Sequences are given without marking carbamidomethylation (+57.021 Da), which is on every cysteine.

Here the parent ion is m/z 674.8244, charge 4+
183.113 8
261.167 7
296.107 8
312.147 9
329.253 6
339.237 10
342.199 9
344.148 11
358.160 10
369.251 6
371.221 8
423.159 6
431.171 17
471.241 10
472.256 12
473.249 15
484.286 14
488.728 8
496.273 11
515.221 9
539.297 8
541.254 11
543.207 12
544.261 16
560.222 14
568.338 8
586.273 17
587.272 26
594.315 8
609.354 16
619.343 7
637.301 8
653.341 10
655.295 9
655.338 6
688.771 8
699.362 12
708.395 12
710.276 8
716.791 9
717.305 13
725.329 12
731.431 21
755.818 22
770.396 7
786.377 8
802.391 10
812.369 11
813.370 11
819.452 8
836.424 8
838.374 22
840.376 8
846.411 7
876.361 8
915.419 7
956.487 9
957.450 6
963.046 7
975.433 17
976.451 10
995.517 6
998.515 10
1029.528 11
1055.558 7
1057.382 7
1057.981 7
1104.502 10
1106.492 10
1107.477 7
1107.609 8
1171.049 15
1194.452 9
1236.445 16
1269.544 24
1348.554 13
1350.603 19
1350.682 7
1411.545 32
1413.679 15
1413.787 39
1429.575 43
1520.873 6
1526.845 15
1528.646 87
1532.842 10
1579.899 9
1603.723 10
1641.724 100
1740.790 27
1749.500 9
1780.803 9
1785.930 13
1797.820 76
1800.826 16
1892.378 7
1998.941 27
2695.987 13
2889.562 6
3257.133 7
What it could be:
#1 ILEDLDSLGVLVCYMHNHN[+0.9840]HSTK 90%
#2 ILEDLDSLGVLVCYMHN[+0.9840]HNHSTK 5%
Too few site-determining ions to place the modification firmly.
Mods: deamidation on N19
Elemental formula: C116H182N32O38S2
Precursor error: -1.8 ppm
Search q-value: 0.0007
Protein: Acyl-coenzyme A thioesterase 9, mitochondrial (Acot9, Q9R0X4)
Residues: 115-137
Measured neutral mass: 2695.268 Da
Residues the ladder does not order: I1-E3, L5-D6, N17-H18, H20-K23
Explained peaks (first sequence): y13 1641.724, y12 1528.646, y15 1797.820, y11 1429.575, y11-18 1411.545, y14 1740.790, y5 587.272, y10 1269.544, y12-18^2 755.818, y7 838.374, y8 975.433, y20^2 1171.049, y4 472.256, b6 699.362, y13-18^2 812.369, b4 471.241, y9 1106.492, internal LED 358.160, b19-17^2 1104.502, y15-17 1780.803, b9 956.487, b7 786.377, b10 1055.558, internal GVLV 369.251

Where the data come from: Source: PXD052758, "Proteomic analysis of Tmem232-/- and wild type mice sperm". This one is from Mus musculus. Sample conditions: material: sperm from caudal epididymis; time: 8 weeks old; multiplexed genotypes: Tmem232 knockout and wild type. The protein sample was treated with trypsin for digestion. The spectra were recorded on timsTOF Pro. The software merged each recognised isotope cluster into one peak at charge 1.